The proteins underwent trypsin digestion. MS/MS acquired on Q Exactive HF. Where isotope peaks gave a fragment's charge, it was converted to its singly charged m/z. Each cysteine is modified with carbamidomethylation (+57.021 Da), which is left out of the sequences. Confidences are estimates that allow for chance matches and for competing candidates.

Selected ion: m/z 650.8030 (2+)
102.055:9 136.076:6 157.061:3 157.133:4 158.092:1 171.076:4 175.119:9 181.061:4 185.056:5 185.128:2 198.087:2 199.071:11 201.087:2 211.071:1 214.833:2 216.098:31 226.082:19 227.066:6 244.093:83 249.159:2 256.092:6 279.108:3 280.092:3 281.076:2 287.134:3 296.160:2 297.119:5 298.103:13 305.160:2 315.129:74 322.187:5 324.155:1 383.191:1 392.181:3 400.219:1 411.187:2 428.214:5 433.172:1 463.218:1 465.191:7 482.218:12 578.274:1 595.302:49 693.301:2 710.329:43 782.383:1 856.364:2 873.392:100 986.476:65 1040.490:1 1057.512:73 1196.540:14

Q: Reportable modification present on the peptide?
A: Negative.

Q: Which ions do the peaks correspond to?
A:
102.055 imm(E)
136.076 imm(Y)
157.133 internal AL-CO
158.092 y1-NH3
175.119 y1
185.128 internal AL
201.087 internal EA
216.098 a2
226.082 b2-H2O
227.066 b2-NH3
244.093 b2
287.134 a3
297.119 b3-H2O
298.103 b3-NH3
305.160 y2-NH3
315.129 b3
322.187 y2
392.181 internal LYD
400.219 a4
411.187 b4-NH3
428.214 b4
463.218 internal ALYD
465.191 y3-NH3
482.218 y3
578.274 y4-NH3
595.302 y4
693.301 y5-NH3
710.329 y5
856.364 y6-NH3
873.392 y6
986.476 y7
1040.490 y8-NH3
1057.512 y8

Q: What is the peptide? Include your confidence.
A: NEALYDICFR
Certainty: 0.99
Next best: n/a

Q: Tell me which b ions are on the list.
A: b2, b3 and b4.